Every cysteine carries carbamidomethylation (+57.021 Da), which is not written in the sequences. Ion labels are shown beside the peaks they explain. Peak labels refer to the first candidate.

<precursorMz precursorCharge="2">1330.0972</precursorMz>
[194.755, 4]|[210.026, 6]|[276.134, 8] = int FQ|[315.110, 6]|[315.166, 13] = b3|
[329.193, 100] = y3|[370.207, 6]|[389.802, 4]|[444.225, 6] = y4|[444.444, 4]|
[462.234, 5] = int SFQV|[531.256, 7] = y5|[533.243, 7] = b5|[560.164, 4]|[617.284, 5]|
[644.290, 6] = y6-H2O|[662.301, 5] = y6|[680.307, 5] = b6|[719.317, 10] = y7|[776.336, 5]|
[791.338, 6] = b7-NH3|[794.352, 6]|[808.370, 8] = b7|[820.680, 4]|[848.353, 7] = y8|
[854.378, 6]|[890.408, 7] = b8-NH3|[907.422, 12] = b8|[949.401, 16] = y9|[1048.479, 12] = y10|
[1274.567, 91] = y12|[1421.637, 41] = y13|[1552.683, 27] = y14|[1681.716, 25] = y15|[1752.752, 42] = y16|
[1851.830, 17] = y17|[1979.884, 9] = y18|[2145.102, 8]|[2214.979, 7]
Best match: LSNMSFQVAEMFPEVTEGMSDGPR
ID confidence: 0.99
Explained intensity: 87%
From protein: Uncharacterized protein (LtaPh_2800100, A0A640KJM6)
Residues: 271-294
Species: Leishmania tarentolae

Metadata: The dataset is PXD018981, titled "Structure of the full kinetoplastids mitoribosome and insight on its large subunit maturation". The study covers Leishmania tarentolae and Trypanosoma cruzi cruzi. The digesting enzyme was trypsin. The instrument in this experiment was Q Exactive; ions were fragmented by HCD.